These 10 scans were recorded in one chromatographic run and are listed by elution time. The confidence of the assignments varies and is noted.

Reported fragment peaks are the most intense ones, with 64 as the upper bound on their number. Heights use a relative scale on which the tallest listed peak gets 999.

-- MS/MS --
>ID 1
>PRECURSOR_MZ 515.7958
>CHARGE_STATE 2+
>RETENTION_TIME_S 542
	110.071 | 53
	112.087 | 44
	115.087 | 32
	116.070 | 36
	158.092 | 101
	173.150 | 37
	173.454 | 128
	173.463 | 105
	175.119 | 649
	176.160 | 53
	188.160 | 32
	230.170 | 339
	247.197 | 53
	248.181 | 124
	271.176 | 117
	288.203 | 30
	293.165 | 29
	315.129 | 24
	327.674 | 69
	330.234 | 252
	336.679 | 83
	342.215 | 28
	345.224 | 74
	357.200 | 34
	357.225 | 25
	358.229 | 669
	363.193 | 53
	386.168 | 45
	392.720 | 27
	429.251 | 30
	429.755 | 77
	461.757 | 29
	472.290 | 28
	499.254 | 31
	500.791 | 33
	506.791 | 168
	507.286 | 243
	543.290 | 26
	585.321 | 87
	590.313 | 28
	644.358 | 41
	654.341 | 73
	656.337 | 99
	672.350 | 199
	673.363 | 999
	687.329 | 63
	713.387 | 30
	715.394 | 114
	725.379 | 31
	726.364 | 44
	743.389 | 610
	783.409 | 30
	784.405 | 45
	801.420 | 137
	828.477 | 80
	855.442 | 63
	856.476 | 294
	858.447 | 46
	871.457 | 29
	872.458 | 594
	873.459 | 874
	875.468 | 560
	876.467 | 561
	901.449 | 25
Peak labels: none made
Proposed peptide: no confident match
Measured neutral mass: 1029.577 Da

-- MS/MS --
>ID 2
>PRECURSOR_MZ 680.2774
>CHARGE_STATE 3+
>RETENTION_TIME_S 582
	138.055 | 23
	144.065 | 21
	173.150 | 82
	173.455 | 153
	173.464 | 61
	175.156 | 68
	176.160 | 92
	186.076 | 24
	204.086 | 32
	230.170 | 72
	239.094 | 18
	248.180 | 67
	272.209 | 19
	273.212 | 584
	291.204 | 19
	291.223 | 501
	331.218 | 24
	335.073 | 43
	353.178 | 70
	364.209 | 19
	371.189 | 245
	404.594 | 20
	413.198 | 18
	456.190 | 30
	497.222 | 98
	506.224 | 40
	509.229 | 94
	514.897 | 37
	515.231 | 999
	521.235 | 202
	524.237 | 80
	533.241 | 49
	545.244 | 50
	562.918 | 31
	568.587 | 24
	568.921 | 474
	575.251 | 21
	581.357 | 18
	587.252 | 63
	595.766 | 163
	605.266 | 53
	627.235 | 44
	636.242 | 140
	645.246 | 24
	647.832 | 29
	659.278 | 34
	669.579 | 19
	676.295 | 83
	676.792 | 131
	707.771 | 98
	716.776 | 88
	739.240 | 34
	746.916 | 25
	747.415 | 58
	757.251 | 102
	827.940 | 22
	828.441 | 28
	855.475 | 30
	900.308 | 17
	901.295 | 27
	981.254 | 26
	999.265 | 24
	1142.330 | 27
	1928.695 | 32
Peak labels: none made
Proposed peptide: no confident match
Measured neutral mass: 2037.810 Da

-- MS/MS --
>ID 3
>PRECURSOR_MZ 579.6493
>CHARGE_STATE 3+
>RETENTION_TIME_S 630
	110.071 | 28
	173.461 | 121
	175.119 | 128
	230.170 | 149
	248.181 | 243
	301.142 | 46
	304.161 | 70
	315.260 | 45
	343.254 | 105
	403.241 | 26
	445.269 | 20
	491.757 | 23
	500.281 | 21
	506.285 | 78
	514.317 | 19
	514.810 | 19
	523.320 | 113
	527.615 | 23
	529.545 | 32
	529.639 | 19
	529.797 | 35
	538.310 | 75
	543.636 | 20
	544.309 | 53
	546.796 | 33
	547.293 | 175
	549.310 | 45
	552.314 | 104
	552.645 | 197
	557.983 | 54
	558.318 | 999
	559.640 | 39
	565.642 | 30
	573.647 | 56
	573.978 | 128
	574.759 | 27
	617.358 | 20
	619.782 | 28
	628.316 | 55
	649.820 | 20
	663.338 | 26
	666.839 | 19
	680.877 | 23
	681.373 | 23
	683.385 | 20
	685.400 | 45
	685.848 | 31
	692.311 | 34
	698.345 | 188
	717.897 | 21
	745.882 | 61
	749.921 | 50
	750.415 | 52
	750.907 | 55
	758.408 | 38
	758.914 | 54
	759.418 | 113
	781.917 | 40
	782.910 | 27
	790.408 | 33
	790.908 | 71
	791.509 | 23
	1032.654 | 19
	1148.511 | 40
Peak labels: none made
Proposed peptide: no confident match
Measured neutral mass: 1735.926 Da

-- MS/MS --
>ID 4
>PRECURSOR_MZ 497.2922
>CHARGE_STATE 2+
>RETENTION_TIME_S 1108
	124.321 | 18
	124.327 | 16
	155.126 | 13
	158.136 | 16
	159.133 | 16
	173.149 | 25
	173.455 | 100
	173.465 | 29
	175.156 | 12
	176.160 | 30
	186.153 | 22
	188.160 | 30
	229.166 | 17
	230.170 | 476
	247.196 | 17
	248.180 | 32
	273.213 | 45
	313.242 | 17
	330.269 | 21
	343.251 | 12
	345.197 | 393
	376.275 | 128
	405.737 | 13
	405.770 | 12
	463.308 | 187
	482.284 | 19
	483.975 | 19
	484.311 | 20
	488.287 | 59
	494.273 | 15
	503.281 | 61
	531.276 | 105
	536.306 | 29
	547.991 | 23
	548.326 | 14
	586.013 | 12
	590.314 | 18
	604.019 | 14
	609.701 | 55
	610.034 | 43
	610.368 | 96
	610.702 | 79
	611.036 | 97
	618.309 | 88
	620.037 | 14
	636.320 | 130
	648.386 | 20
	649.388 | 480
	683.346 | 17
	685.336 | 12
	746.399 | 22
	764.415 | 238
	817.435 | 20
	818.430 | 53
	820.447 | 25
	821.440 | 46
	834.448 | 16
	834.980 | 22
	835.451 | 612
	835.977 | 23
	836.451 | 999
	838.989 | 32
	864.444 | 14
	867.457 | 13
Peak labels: none made
Proposed peptide: no confident match
Measured neutral mass: 992.570 Da

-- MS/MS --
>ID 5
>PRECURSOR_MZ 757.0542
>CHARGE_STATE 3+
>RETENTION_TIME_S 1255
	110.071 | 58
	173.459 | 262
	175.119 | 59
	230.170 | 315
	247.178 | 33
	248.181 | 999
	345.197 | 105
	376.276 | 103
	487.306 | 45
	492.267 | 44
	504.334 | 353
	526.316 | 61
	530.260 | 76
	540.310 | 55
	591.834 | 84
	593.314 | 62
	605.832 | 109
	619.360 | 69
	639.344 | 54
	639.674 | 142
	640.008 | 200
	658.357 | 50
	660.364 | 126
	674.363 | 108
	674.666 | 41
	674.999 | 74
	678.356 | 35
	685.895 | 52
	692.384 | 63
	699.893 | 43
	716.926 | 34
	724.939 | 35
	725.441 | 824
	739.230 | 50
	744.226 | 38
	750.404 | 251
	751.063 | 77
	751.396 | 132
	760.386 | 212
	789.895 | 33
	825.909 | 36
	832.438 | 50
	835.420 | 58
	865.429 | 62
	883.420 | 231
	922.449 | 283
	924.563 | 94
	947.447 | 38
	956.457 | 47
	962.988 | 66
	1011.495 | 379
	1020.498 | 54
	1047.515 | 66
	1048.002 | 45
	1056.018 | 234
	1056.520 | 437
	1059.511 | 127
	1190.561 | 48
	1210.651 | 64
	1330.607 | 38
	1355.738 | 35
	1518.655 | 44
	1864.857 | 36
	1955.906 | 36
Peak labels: none made
Proposed peptide: unidentified
Measured neutral mass: 2268.141 Da

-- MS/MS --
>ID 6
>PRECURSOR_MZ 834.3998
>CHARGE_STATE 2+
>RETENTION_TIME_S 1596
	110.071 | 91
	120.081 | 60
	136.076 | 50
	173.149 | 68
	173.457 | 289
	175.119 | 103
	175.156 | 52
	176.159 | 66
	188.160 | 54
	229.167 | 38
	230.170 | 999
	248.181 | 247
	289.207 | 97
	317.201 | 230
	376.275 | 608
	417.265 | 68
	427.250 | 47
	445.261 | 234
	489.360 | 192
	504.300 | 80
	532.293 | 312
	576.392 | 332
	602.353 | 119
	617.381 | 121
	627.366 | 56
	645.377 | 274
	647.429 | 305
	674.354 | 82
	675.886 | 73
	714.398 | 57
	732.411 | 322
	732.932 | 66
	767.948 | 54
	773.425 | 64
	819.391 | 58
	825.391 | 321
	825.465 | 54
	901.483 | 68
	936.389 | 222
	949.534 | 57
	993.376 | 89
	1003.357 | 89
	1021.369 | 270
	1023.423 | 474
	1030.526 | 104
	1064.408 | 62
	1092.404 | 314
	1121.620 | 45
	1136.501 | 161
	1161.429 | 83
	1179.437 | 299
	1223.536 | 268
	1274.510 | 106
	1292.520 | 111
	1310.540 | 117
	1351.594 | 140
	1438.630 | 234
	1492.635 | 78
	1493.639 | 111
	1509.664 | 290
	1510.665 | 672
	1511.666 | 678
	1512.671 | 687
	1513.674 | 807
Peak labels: none made
Proposed peptide: no reliable match
Measured neutral mass: 1666.785 Da

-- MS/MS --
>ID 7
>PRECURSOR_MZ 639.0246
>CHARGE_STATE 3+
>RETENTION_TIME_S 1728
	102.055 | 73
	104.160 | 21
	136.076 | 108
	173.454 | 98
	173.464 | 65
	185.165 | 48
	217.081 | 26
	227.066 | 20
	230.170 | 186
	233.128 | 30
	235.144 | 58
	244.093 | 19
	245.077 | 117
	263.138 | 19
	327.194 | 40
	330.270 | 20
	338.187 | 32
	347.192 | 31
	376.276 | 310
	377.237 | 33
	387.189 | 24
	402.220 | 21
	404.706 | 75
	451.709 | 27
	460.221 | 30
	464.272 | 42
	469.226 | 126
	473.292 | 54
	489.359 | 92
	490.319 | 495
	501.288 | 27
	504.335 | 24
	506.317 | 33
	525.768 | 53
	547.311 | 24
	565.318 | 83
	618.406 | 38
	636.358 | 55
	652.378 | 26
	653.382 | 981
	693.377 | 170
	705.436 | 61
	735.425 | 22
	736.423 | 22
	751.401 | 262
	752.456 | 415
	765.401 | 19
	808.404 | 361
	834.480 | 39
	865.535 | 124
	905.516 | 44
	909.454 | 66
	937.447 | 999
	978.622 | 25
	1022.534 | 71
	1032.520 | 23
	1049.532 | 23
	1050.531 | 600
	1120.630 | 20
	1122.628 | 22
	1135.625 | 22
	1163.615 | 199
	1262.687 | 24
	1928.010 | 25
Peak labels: none made
Proposed peptide: none found
Measured neutral mass: 1914.052 Da

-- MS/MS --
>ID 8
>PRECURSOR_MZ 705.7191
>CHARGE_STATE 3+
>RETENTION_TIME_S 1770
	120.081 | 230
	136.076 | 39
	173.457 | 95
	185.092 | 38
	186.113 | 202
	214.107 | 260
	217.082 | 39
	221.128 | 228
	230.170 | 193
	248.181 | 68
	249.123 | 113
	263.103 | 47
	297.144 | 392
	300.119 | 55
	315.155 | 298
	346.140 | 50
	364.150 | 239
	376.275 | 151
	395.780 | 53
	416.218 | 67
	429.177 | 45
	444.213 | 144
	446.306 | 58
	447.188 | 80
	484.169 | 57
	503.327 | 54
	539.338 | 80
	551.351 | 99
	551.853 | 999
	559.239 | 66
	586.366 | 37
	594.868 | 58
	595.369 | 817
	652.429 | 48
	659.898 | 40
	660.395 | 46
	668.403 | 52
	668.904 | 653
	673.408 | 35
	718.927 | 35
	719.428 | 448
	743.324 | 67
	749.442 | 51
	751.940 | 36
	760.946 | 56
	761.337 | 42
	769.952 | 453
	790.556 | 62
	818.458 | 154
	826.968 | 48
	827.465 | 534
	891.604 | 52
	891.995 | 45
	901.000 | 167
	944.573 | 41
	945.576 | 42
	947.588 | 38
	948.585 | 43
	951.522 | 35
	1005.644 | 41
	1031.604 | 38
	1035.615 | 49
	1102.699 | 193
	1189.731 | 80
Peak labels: none made
Proposed peptide: no peptide assigned
Measured neutral mass: 2114.135 Da

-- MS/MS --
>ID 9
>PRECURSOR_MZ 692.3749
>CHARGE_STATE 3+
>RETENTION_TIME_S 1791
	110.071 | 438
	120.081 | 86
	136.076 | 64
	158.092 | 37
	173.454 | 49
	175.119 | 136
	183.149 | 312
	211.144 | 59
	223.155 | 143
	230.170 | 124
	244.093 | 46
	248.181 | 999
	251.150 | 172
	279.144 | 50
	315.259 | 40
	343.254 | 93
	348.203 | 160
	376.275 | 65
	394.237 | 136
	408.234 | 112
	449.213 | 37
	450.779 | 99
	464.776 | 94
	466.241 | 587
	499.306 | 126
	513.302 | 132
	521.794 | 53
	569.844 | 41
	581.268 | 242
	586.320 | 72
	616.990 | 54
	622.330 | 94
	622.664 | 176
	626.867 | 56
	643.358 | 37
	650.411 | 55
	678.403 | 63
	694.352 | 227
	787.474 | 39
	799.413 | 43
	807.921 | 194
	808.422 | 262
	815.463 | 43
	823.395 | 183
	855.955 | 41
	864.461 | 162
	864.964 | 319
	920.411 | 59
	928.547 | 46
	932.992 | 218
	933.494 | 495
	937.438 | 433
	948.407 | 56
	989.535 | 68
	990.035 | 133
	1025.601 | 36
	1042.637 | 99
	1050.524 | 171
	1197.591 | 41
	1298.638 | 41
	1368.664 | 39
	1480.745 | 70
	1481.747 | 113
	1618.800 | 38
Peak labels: none made
Proposed peptide: unknown
Measured neutral mass: 2074.103 Da

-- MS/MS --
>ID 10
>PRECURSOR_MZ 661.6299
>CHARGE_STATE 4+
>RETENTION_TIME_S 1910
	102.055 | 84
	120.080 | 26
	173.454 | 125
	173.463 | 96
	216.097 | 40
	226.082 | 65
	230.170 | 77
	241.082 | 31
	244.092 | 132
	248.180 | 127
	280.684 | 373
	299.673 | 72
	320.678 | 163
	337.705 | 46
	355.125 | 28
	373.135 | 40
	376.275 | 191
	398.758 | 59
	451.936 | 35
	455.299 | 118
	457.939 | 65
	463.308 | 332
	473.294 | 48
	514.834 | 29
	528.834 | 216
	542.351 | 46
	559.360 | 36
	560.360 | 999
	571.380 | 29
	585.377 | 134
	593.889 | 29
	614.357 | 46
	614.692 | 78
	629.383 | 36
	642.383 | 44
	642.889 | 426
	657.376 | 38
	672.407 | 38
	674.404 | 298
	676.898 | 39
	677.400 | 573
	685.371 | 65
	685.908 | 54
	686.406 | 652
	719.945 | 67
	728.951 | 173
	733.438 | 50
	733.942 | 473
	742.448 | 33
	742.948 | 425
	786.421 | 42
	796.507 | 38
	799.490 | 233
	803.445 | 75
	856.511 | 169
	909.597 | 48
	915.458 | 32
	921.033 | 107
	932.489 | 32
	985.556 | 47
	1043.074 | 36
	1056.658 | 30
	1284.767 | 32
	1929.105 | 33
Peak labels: none made
Proposed peptide: no reliable match
Measured neutral mass: 2642.490 Da

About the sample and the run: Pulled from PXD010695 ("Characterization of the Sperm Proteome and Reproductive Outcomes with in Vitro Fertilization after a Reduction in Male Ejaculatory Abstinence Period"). The sample comes from Homo sapiens. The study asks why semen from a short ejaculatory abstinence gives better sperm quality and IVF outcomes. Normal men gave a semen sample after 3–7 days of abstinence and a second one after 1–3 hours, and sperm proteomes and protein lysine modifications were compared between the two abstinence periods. Proteins were subjected to digestion with trypsin. Fragmentation by HCD; spectra measured on Orbitrap Fusion.